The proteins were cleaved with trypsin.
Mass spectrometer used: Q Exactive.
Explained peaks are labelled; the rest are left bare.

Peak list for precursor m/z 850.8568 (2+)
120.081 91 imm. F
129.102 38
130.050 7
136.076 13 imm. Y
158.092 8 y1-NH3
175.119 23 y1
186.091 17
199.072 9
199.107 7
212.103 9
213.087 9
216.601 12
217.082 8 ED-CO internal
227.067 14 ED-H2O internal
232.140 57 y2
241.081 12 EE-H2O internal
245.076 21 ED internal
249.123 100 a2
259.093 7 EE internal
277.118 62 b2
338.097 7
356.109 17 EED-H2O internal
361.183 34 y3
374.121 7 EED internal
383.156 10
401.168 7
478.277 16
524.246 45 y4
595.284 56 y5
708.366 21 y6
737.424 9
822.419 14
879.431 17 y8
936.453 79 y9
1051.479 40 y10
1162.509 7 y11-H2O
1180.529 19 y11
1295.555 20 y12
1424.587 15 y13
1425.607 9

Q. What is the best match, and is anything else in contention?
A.
1) FEEDEDGGNLAYEGR (confidence 99%)

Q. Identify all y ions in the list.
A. y1, y2, y3, y4, y5, y6, y8, y9, y10, y11, y12 and y13.